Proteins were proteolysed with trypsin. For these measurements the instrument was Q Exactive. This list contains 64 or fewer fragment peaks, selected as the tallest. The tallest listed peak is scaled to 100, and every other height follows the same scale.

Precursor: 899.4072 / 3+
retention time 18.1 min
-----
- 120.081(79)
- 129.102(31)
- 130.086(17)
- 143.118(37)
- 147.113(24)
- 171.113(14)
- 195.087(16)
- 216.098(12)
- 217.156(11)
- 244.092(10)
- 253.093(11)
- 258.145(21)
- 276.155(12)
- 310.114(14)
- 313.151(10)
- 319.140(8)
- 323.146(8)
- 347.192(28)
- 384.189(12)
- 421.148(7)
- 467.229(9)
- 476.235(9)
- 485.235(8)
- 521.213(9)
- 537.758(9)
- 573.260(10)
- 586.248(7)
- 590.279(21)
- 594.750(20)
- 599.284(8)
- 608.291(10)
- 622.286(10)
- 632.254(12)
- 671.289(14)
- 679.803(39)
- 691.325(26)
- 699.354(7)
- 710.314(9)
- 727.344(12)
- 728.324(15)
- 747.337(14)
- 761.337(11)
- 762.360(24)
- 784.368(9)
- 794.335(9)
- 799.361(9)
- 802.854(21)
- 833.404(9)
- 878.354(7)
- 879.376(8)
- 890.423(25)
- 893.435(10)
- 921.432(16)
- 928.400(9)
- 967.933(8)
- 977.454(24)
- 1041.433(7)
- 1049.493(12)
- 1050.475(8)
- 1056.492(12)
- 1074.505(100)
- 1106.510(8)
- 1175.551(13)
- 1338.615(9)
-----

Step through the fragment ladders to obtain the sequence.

Precursor record: m/z 899.4072 | charge 3+ | neutral mass 2695.200 Da.

y ladder, read from the C-terminal end, beginning with water plus a proton (19.018):
y1 147.113: +128.095 = K
y2 276.155: +129.042 = E
y3 347.192: +71.037 = A
y4 476.235: +129.043 = E
y5 590.279: +114.044 = N
y6 691.325: +101.046 = T
y7 762.360: +71.035 = A
y8 833.404: +71.044 = A
y9 890.423: +57.019 = G
y10 977.454: +87.031 = S
y11 1074.505: +97.051 = P
y12 1175.551: +101.046 = T
y13 1338.615: +163.064 = Y
From: last y ion; to: whole peptide (MH+); difference: 1357.59 = an unread stretch

b-ion ladder, read starting at the N-terminus, from a single proton (1.007):
b2 171.113: +170.106 = a gap that may be A + V, or G + L/I (this step gives no order)
b(n) 727.344: +556.231 = an unread stretch
b(n) 784.368: +57.024 = G
b(n) 921.432: +137.064 = H
b(n) 1049.493: +128.061 = Q
b(n) 1106.510: +57.017 = G

Between the cleavages of b 1106.510 and y 1338.615, by the precursor mass: 252.09 = a gap that may be D + H (this step gives no order)

Result: [170.106 Da][556.231 Da]GHQG[252.09 Da]YTPSGAATNEAEK, incomplete where a mass is shown.

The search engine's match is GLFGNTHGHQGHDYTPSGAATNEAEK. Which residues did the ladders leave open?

GL weighs 170.106, for the gap of 170.106.
FGNTH weighs 556.239, for the gap of 556.231.
HD weighs 252.086, for the gap of 252.09.
Calculated mass 2695.201 Da; observed 2695.200 Da.

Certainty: 0.99
Assigned peaks:
147.113 y1
276.155 y2
347.192 y3
476.235 y4
590.279 y5
691.325 y6
762.360 y7
833.404 y8
890.423 y9
977.454 y10
1074.505 y11
537.758 y11^2+
1175.551 y12
1338.615 y13
171.113 b2
727.344 b7
784.368 b8
921.432 b9
1049.493 b10
1106.510 b11
622.286 b12^2+
679.803 b13^2+
761.337 b14^2+
967.933 b19^2+
129.102 y1-H2O
130.086 y1-NH3
258.145 y2-H2O
1056.492 y11-H2O
573.260 b6-NH3
671.289 b13-NH3^2+
802.854 b15-H2O^2+
143.118 a2
699.354 a7
893.435 a9
195.087 int(HG)
216.098 int(NT)
244.092 int(NE)
253.093 int(HD)
310.114 int(GHD)
313.151 int(PSGA)
319.140 int(FGN)
323.146 int(GHQ)
384.189 int(PSGAA)
485.235 int(PSGAAT)
120.081 imm. F